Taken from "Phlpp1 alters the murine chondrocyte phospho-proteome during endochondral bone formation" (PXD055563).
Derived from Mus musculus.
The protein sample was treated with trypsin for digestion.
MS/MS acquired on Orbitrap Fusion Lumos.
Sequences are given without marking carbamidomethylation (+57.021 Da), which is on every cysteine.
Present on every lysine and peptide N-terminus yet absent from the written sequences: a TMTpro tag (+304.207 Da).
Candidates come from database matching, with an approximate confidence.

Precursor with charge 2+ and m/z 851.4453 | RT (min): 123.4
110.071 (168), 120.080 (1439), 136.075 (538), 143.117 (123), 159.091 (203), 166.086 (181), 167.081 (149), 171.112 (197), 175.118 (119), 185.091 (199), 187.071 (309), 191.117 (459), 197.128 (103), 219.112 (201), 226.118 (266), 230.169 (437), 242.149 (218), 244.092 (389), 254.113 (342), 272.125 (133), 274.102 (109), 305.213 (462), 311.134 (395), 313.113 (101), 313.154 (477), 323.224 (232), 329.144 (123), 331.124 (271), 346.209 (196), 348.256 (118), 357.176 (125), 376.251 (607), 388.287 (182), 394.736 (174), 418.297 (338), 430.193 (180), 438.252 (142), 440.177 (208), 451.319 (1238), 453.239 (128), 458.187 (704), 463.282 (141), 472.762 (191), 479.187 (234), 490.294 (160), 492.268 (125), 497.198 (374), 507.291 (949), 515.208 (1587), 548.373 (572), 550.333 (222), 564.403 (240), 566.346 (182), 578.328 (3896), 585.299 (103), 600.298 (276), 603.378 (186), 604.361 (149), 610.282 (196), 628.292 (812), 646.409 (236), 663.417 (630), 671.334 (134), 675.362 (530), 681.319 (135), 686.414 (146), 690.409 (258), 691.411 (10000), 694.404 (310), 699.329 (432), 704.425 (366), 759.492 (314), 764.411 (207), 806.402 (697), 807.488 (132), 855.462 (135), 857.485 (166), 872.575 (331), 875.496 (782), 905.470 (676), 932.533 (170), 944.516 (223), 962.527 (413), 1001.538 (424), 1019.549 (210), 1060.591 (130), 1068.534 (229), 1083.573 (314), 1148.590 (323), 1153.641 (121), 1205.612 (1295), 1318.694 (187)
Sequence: AMALPSSGEGLAFF
Posterior probability: 99%
Modified residues: only the fixed ones; Precursor mass error: -0.5 ppm; Intensity explained: 65%; Cleavages seen: 12 of 13; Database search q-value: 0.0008; Protein: Heme oxygenase 1 (Hmox1, P14901); Species: Mus musculus; Observed mass: 1700.876 Da; Order not fixed by the main ion series: P5-S6
Peak identities: 166.086 -> y1; 313.154 -> y2; 376.251 -> b1; 507.291 -> b2; 578.328 -> b3; 691.411 -> b4; 875.496 -> b6; 962.527 -> b7; 1019.549 -> b8; 1148.590 -> b9; 1205.612 -> b10; 1318.694 -> b11; 857.485 -> b6-18; 944.516 -> b7-18; 1001.538 -> b8-18; 348.256 -> a1; 550.333 -> a3; 663.417 -> a4; 143.117 -> int(GL-28); 167.081 -> int(PS-18); 171.112 -> int(GL); 185.091 -> int(PS); 187.071 -> int(GE); 191.117 -> int(AF-28); 219.112 -> int(AF); 242.149 -> int(GLA); 244.092 -> int(GEG); 254.113 -> int(PSS-18); 272.125 -> int(PSS); 274.102 -> int(SGE); 329.144 -> int(PSSG); 331.124 -> int(SGEG); 357.176 -> int(GEGL); 458.187 -> int(PSSGE); 515.208 -> int(PSSGEG); 120.080 -> F immonium; 305.213 -> cleaved tag